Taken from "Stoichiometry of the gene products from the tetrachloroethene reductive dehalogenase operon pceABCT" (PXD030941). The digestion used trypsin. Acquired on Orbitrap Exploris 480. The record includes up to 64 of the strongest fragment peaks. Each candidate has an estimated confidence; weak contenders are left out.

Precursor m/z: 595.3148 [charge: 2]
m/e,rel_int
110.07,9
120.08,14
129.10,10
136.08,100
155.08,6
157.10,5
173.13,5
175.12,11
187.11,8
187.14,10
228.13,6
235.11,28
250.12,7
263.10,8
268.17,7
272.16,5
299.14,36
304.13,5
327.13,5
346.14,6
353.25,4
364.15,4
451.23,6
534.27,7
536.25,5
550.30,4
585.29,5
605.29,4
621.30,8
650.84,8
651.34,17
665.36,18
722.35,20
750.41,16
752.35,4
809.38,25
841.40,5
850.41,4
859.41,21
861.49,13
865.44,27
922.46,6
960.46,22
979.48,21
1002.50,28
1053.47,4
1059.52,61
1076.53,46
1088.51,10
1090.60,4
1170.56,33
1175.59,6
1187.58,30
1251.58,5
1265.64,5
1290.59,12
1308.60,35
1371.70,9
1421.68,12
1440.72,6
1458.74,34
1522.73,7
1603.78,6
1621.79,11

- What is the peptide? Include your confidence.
  LPGIGFSDQQK [99%]

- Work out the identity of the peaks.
  1076.53  y10
809.38  y7
979.48  y9
120.08  immonium F
129.10  y1-H2O
268.17  b3
228.13  internal GIG
922.46  y8
605.29  y5
752.35  y6
Likely interfering peptide: DFTIGYQTHTSEMVR (3+, m/z 595.61): y1 175.12, b2 263.10, b3 364.15, y4 534.27, y5 621.30, y6 722.35, y7 859.41, y8 960.46, y9 1088.51, y10 1251.58, y11 1308.60, y12 1421.68, y13 1522.73